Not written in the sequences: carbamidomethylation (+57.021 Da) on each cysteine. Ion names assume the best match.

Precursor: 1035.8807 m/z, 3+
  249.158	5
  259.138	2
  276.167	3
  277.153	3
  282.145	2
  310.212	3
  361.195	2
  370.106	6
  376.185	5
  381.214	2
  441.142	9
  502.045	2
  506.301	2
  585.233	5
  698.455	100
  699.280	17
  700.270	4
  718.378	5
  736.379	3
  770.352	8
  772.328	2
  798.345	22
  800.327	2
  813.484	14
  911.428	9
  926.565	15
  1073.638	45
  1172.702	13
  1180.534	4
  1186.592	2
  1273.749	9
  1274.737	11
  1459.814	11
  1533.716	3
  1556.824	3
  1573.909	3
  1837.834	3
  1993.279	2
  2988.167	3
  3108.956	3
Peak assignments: {"276.167": "y2", "698.455": "y6", "813.484": "y7", "926.565": "y8", "1073.638": "y9", "1172.702": "y10", "1273.749": "y11", "1459.814": "y12", "277.153": "b2", "736.379": "b7", "1533.716": "b14", "259.138": "y2-17", "718.378": "b7-18", "249.158": "a2", "310.212": "internal PVL", "376.185": "internal FID", "585.233": "internal PPCTE", "699.280": "internal PPCTEN"}
Peptide: YLGSLTTPPCTENVLWTVFIDPVLITR 90%
Modifications: only the fixed ones | Monoisotopic mass: 3104.6256 Da | Mass error: -1.7 ppm | Intensity explained: 71% | Bonds covered: 11 of 26 | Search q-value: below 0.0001 | Measured neutral mass: 3104.620 Da

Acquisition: Organism: Schistosoma mansoni. The protein sample was treated with trypsin for digestion.